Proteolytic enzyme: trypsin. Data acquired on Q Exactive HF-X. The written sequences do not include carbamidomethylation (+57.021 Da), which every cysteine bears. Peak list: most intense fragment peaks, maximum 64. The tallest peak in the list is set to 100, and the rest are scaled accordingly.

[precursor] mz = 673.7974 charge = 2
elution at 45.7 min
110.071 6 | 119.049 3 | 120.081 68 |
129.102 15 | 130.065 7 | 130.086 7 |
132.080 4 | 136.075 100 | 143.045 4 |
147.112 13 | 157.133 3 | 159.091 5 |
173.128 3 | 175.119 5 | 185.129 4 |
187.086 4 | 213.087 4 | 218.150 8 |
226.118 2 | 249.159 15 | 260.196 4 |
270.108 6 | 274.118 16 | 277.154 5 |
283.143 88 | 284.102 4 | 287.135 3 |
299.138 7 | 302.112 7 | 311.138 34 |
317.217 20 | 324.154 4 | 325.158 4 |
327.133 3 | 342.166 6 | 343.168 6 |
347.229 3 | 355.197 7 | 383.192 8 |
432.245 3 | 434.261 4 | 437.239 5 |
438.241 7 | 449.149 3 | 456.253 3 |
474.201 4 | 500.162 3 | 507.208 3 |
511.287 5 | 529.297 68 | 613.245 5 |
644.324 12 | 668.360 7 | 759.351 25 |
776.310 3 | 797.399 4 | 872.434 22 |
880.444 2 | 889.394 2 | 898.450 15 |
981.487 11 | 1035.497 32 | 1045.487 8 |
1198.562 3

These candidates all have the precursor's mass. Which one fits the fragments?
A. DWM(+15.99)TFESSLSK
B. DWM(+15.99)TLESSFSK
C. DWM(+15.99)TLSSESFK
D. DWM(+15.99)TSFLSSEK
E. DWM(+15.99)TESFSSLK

E
Totals of matched b and y ions: 8 for A, 6 for B, 6 for C, 6 for D and 10 for E.

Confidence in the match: 0.99
Fragment ions: 147.112 (y1), 260.196 (y2), 347.229 (y3), 434.261 (y4), 668.360 (y6), 797.399 (y7), 898.450 (y8), 1045.487 (y9), 302.112 (b2), 449.149 (b3), 129.102 (y1-18), 130.086 (y1-17), 880.444 (y8-18), 981.487 (y9-64), 284.102 (b2-18), 274.118 (a2), 120.081 (immonium F), 159.091 (immonium W)
Likely also present: FYYIDDPDGLK, 2+, precursor 673.32. Ions: 311.138 (b2), 317.217 (y3), 432.245 (y4), 474.201 (b3), 529.297 (y5), 644.324 (y6), 759.351 (y7), 872.434 (y8), 1035.497 (y9), 1198.562 (y10)